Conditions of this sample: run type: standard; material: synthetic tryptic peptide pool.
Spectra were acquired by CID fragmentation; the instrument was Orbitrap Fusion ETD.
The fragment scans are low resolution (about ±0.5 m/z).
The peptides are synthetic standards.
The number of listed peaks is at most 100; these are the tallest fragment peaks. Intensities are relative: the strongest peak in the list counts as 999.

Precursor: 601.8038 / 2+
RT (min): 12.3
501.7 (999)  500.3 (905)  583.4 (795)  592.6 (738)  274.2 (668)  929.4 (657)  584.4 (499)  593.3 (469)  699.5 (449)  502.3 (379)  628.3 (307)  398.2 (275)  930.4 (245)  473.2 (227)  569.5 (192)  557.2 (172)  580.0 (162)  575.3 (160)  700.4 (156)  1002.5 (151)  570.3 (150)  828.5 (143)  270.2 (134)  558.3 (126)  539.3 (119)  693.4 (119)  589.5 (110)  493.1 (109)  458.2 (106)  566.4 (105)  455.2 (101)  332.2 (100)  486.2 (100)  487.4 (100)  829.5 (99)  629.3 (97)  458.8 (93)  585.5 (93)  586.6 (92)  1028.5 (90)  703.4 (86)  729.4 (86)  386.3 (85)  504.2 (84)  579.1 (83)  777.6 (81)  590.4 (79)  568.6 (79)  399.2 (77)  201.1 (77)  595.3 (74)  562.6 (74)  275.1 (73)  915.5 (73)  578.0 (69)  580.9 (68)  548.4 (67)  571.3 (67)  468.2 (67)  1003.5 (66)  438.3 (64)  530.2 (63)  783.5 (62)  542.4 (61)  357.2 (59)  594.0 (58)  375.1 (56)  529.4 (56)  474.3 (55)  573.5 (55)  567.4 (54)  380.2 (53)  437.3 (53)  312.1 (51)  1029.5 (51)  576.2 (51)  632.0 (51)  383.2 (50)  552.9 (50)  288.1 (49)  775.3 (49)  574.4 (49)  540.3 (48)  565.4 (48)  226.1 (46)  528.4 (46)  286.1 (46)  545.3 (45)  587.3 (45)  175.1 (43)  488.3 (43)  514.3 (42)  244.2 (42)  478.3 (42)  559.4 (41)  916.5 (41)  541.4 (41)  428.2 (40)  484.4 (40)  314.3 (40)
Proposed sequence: AESSEAKPEVR - 99%
Molecular formula: C49H83N15O20
Calculated monoisotopic mass: 1201.5939 Da
Mass error: -0.7 ppm
Matched intensity: 51%
Observed mass: 1201.593 Da
Order taken from the database: P8-E9
Matched peaks: 175.1 y(1) | 274.2 y(2) | 500.3 y(4) | 628.3 y(5) | 699.5 y(6) | 828.5 y(7) | 915.5 y(8) | 458.2 y(8)++ | 1002.5 y(9) | 501.7 y(9)++ | 566.4 y(10)++ | 201.1 b(2) | 288.1 b(3) | 375.1 b(4) | 504.2 b(5) | 575.3 b(6) | 703.4 b(7) | 929.4 b(9) | 1028.5 b(10) | 386.3 y(3)-NH3 | 270.2 b(3)-H2O | 357.2 b(4)-H2O | 486.2 b(5)-H2O | 557.2 b(6)-H2O | 592.6 parent-H2O++ | 576.2 b(6) 13C | 629.3 y(5) 13C | 700.4 y(6) 13C | 829.5 y(7) 13C | 916.5 y(8) 13C | 930.4 b(9) 13C | 1003.5 y(9) 13C | 1029.5 b(10) 13C